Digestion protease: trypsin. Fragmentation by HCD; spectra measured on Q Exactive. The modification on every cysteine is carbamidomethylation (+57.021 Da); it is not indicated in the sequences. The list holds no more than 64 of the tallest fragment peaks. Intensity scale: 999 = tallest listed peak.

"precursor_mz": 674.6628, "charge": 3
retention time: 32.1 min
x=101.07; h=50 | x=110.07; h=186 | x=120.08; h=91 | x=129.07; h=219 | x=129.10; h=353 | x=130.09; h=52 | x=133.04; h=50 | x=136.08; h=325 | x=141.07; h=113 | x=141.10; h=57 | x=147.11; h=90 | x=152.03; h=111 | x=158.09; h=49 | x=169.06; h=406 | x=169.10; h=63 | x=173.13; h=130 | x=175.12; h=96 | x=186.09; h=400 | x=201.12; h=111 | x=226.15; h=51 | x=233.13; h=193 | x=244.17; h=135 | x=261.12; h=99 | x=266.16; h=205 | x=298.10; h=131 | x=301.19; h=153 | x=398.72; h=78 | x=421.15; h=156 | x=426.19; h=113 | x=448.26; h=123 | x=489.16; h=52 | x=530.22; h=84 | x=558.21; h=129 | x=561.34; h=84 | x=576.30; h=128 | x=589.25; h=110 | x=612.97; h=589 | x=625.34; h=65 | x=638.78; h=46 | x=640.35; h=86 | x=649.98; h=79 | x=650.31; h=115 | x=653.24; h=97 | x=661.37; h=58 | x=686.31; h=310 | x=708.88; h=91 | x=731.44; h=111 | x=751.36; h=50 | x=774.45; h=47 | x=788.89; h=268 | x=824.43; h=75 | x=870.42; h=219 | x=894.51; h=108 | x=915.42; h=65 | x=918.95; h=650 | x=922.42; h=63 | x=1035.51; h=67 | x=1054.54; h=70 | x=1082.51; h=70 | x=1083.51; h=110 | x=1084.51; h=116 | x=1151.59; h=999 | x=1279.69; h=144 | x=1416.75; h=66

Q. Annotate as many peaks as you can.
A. {"147.11": "y1 +K", "244.17": "y2 +P", "301.19": "y3 +G", "448.26": "y4 +F", "561.34": "y5 +L", "731.44": "y7 +GI", "894.51": "y8 +Y", "1054.54": "y9 +C", "1151.59": "y10 +P", "576.30": "y10++", "1279.69": "y11 +K", "640.35": "y11++", "1416.75": "y12 +H", "708.88": "y12++", "788.89": "y13++ +C", "870.42": "y14++ +Y", "918.95": "y15++ +P", "612.97": "y15+++", "186.09": "b2 +GQ", "129.10": "y1-H2O", "130.09": "y1-NH3", "226.15": "y2-H2O", "169.06": "b2-NH3", "158.09": "a2", "233.13": "PY-CO internal", "261.12": "PY internal", "266.16": "HK internal", "298.10": "CH internal", "421.15": "PYC internal", "426.19": "CHK internal", "558.21": "PYCH internal", "589.25": "YCHK internal", "686.31": "PYCHK internal", "101.07": "imm. Q", "110.07": "imm. H", "120.08": "imm. F", "133.04": "imm. C(cam)", "136.08": "imm. Y"}

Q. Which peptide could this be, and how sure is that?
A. GQPYCHKPCYGILFGPK [very high, 99%]